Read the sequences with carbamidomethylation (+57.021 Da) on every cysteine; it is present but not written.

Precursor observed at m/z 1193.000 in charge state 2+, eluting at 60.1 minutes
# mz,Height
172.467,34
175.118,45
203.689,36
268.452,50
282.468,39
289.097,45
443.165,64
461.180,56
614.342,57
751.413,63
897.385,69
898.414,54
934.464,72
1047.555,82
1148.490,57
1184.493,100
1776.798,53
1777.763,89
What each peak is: 175.12 y1; 614.34 y5; 897.39 y14 2+; 289.10 b2; 461.18 b4; 443.17 b4-H2O; 1184.49 precursor-NH3 2+
Leading candidate: CQTAMPQYGCVWCEGERPR, 90%
Formula: C98H149N31O31S4
Monoisotopic mass: 2383.9919 Da
Bond coverage: 5 of 18
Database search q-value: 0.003
Organism: Homo sapiens

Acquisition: Taxon: Homo sapiens. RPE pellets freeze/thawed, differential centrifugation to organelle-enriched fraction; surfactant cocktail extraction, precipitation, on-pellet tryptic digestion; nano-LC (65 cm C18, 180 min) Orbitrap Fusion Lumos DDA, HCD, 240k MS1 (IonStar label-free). Sample details: material: retinal pigment epithelium, organelle-enriched fraction; clinical group: early AMD (Minnesota Grading System stage 2). The peptides come from proteins digested with trypsin. Acquired on Orbitrap Fusion Lumos.